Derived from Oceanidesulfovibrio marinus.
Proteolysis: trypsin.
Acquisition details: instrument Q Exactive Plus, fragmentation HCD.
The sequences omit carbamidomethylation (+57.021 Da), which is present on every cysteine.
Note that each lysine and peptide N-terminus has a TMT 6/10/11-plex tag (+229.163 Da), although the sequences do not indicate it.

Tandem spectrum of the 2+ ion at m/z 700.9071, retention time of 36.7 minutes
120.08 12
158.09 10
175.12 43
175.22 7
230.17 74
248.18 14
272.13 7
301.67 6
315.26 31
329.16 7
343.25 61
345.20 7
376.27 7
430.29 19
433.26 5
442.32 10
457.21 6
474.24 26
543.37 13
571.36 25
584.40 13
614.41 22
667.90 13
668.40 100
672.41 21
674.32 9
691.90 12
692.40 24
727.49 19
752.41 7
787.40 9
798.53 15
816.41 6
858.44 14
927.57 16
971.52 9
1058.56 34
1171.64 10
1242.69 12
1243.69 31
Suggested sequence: LSLALAEQGNR
Posterior probability: 0.99
Modifications: only the fixed ones | Calculated monoisotopic mass: 1399.7986 Da | Precursor mass error: +0.7 ppm | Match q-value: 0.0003 | Precursor neutral mass: 1399.800 Da | Cleavage: one end was not made by the enzyme | Residues the ladder does not order: Q8-N10
Labelled peaks:
tag ion: 230.17
b1: 343.25
y1: 175.12
y10: 1058.56
a1: 315.26
y4: 474.24
parent-17^2: 692.40
b4: 614.41
b5: 727.49
b2: 430.29
b7: 927.57
b6: 798.53
y8: 858.44
b3: 543.37
parent-18^2: 691.90
y1-17: 158.09
y6: 674.32
y9: 971.52
y7: 787.40
y3-17: 329.16
y2-17: 272.13
y4-17: 457.21